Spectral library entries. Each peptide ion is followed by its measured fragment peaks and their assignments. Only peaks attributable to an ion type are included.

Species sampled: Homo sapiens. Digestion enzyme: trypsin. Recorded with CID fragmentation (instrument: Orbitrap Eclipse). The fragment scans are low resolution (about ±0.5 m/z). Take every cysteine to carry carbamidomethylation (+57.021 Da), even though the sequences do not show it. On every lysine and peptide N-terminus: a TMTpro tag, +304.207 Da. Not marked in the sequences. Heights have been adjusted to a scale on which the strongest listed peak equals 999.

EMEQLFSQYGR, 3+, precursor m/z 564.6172
175.2/96 <y1>,
232.1/62 <y2>,
379.3/188 <y6^2>,
395.2/234 <y3>,
434.2/159 <b1>,
468.3/999 <b5^2>,
500.0/125 <y8^2>,
523.2/144 <y4>,
541.9/885 <b6^2>,
547.3/366 <b2-18>,
548.4/50 <b2-18 iso1>,
585.4/198 <b7^2>,
610.3/626 <y5>,
611.3/120 <y5 iso1>,
649.4/83 <b8^2>,
694.3/96 <b3>,
731.0/230 <b9^2>,
757.4/645 <y6>,
758.4/225 <y6 iso1>,
822.4/444 <b4>,
823.4/114 <b4 iso1>,
870.4/101 <y7>,
871.4/49 <y7 iso1>,
935.5/219 <b5>,
936.5/71 <b5 iso1>
Estimated probability: 99%

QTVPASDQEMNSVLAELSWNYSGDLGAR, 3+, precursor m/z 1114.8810
416.3/99 <y4>,
433.2/84 <b1>,
531.3/75 <y5>,
534.2/63 <b2>,
588.3/233 <y6>,
633.4/821 <b3>,
634.4/204 <b3 iso1>,
675.3/278 <y7>,
676.3/120 <y7 iso1>,
797.0/110 <b12^2>,
838.4/318 <y8>,
846.4/138 <b13^2>,
903.2/409 <b14^2>,
938.6/287 <b15^2>,
952.5/496 <y9>,
953.4/180 <y9 iso1>,
994.1/119 <b16-18^2>,
1003.2/520 <b16^2>,
1059.7/313 <b17^2>,
1138.5/388 <y10>,
1139.5/177 <y10 iso1>,
1187.3/276 <b19-18^2>,
1207.5/101 <y11-18>,
1225.6/549 <y11>,
1226.6/269 <y11 iso1>,
1260.6/107 <b9>,
1334.9/999 <b21^2>,
1338.6/181 <y12>,
1339.7/123 <y12 iso1>,
1355.9/103 <y25^2>,
1369.2/104 <b22-18^2>,
1378.5/162 <b22^2>,
1391.7/85 <b10>,
1406.6/70 <b23^2>,
1467.7/132 <y13>,
1468.6/79 <y13 iso1>,
1505.7/79 <b11>,
1521.1/319 <b25^2>,
1538.8/113 <y14>,
1539.9/130 <y14 iso1>,
1549.5/142 <b26^2>,
1585.0/100 <b27^2>,
1651.9/126 <y15>,
1652.8/86 <y15 iso1>,
1691.8/159 <b13>,
1692.8/144 <b13 iso1>,
1804.9/81 <b14>,
1875.9/81 <b15>
Estimated probability: 99%

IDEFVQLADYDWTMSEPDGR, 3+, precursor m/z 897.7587
444.2/615 <y4>,
445.2/108 <y4 iso1>,
454.9/83 <b5^2>,
555.3/42 <y5-18>,
573.3/287 <y5>,
574.3/93 <y5 iso1>,
575.4/221 <b7^2>,
610.9/244 <b8^2>,
660.3/321 <y6>,
661.3/98 <y6 iso1>,
668.6/80 <b9^2>,
750.0/181 <b10^2>,
791.4/213 <y7>,
792.4/66 <y7 iso1>,
807.5/54 <b11^2>,
809.4/129 <b4>,
810.4/42 <b4 iso1>,
908.5/151 <b5>,
909.5/82 <b5 iso1>,
942.1/385 <y16^2>,
951.2/417 <b13^2>,
1007.7/999 <b14-18^2>,
1016.6/221 <b14^2>,
1036.6/162 <b6>,
1037.6/74 <b6 iso1>,
1051.2/110 <b15-18^2>,
1060.2/300 <b15^2>,
1078.5/109 <y9>,
1115.7/325 <b16-18^2>,
1124.7/81 <b16^2>,
1149.6/138 <b7>,
1150.6/89 <b7 iso1>,
1193.5/89 <y10>,
1194.5/82 <y10 iso1>,
1220.6/224 <b8>,
1221.7/129 <b8 iso1>,
1335.7/73 <b9>,
1471.5/47 <y12>,
1498.8/94 <b10>,
1499.8/44 <b10 iso1>,
1613.9/61 <b11>,
1614.8/53 <b11 iso1>
Estimated probability: 99%

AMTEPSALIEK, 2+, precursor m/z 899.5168
376.3/196 <b1>,
451.3/464 <y1>,
452.3/105 <y1 iso1>,
507.3/185 <b2>,
580.4/351 <y2 or a3>,
608.3/171 <b3>,
693.5/313 <y3>,
709.3/109 <a4>,
719.5/135 <b4-18>,
737.4/975 <b4>,
738.4/386 <b4 iso1>,
806.6/169 <y4>,
807.5/114 <y4 iso1>,
877.6/327 <y5>,
964.6/144 <y6>,
992.5/157 <b7>,
993.5/101 <b7 iso1>,
1061.7/999 <y7>,
1062.7/801 <y7 iso1>,
1105.7/186 <b8>,
1106.6/134 <b8 iso1>,
1218.6/144 <b9>,
1291.7/202 <y9>,
1292.7/164 <y9 iso1>,
1347.7/215 <b10>,
1422.8/106 <y10>
Estimated probability: 99%